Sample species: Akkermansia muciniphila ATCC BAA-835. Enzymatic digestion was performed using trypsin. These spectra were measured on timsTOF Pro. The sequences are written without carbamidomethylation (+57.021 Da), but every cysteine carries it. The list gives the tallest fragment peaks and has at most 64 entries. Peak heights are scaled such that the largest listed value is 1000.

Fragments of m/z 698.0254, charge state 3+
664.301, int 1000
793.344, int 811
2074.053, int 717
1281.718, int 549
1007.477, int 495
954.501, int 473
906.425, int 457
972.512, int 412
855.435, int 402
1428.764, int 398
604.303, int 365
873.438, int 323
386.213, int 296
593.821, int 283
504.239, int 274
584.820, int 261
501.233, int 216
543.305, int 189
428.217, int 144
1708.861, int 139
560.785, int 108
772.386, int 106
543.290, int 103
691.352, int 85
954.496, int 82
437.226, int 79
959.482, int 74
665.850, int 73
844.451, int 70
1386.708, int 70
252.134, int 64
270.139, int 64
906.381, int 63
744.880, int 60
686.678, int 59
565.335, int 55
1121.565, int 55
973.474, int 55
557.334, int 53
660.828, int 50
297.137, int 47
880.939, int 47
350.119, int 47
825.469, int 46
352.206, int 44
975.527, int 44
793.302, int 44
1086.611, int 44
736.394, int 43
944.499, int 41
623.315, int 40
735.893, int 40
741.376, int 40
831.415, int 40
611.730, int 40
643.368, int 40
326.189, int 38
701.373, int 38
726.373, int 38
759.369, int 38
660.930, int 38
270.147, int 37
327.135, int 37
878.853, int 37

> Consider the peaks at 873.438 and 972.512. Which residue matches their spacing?
The residue mass of valine (V) is 99.068, which matches the gap of 99.074.

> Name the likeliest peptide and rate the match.
* NKFDVPATVLTIEYDPNR: 99%

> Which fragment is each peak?
664.30 is y5 | 793.34 is y6 | 1281.72 is b12-H2O | 1007.48 is y8 | 954.50 is b9-H2O | 906.43 is y7 | 972.51 is b9 | 855.44 is b8-H2O | 1428.76 is b13 | 604.30 is b5 | 873.44 is b8 | 386.21 is y3 | 593.82 is b11(2+) | 504.24 is y8(2+) | 584.82 is b11-H2O(2+) | 501.23 is y4 | 543.31 is b10(2+) | 428.22 is b8-H2O(2+) | 560.79 is y9(2+) | 772.39 is b7 | 437.23 is b8(2+) | 959.48 is b17(2+) | 744.88 is y13(2+) | 660.83 is y11(2+) | 736.39 is y13-H2O(2+)+i | 735.89 is y13-H2O(2+) | 701.37 is b6

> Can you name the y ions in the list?
y3, y4, y5, y6, y7, y8, y9, y11 and y13.

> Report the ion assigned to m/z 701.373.
Identity of m/z 701.373: b6 - the first 6 residues (NKFDVP), charge 1+.

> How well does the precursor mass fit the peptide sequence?
Taking 698.0285 as the calculated m/z, the error equals -4.4 ppm.

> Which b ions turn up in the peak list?
b5, b6, b7, b8, b9, b10, b11, b13 and b17.